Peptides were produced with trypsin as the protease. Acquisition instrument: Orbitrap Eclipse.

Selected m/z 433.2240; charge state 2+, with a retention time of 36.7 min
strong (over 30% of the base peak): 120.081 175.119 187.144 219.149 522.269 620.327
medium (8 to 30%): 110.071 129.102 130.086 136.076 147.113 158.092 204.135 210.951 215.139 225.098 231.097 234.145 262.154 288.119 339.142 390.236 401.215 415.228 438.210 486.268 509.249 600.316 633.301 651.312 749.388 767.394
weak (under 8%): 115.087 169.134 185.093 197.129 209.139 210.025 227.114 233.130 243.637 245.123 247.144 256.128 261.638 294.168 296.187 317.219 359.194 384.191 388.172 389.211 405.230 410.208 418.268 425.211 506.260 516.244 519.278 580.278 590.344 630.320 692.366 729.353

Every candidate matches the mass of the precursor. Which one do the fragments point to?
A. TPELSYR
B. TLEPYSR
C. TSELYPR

Best fit: B

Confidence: very high, 99%
Ions assigned: 136.076 is Y immonium, 158.092 is y1-NH3, 175.119 is y1, 187.144 is a2, 197.129 is b2-H2O, 215.139 is b2, 245.123 is y2-NH3, 261.638 is y4^2, 262.154 is y2, 425.211 is y3, 522.269 is y4, 633.301 is y5-H2O, 651.312 is y5